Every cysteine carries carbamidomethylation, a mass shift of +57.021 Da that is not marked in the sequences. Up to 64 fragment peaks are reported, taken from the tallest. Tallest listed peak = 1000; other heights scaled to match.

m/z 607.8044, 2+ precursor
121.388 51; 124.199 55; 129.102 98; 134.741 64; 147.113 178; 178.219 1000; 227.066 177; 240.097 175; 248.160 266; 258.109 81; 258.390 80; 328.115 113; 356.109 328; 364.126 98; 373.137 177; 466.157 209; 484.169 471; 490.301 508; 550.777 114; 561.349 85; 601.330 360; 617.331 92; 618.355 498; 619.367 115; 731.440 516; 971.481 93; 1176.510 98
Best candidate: (-17.03)-QDEQLQK(+114.04)TK (99%)
Modified residues: cyclisation to pyroglutamate on the N-terminus and a diglycine remnant of ubiquitin on K7 | Elemental formula: C50H83N15O20 | Calculated monoisotopic mass: 1213.5939 Da | Bond coverage: 7 of 8 | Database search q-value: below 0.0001 | Protein's organism: Homo sapiens | Order not shown by the fragments: Q1-D2
Ions assigned: y1-H2O at 129.102 | y1 at 147.113 | b2 at 227.066 | EQ-H2O internal at 240.097 | y2 at 248.160 | EQ internal at 258.109 | a3 at 328.115 | b3 at 356.109 | DEQ internal at 373.137 | b4-H2O at 466.157 | b4 at 484.169 | y3 at 490.301 | y4-NH3 at 601.330 | y4 at 618.355 | y5 at 731.440

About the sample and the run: Source species: Homo sapiens. Protein digestion was performed with trypsin. The instrument was Orbitrap Fusion Lumos, and the fragmentation method was HCD.